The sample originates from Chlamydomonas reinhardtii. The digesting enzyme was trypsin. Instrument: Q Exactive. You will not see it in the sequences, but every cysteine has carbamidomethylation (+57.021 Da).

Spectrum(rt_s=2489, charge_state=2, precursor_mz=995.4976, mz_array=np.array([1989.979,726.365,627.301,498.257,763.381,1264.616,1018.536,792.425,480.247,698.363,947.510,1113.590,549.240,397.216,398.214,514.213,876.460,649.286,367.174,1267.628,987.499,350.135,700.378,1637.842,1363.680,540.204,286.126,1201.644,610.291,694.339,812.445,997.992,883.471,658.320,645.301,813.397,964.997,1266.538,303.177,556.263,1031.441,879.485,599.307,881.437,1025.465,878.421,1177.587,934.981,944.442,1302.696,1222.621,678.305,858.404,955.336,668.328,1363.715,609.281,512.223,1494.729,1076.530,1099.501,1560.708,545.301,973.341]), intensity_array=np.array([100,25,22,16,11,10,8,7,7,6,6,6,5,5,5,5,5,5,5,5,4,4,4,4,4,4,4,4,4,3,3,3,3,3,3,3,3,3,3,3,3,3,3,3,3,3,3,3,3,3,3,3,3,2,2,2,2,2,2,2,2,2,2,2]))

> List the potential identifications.
PADLTEVSTEALM(+15.99)AEIQR
Est. probability: 0.99

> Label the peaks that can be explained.
303.177 → y2
545.301 → y4
763.381 → y6
876.460 → y7
947.510 → y8
1076.530 → y9
1177.587 → y10
1264.616 → y11
1363.680 → y12
397.216 → b4
498.257 → b5
627.301 → b6
726.365 → b7
813.397 → b8
599.307 → y5-NH3
1113.590 → y10-CH4SO
480.247 → b5-H2O
609.281 → b6-H2O
1025.465 → b10-H2O
1989.979 → p

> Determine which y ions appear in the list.
y2, y4, y6, y7, y8, y9, y10, y11 and y12.

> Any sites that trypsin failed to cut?
Zero.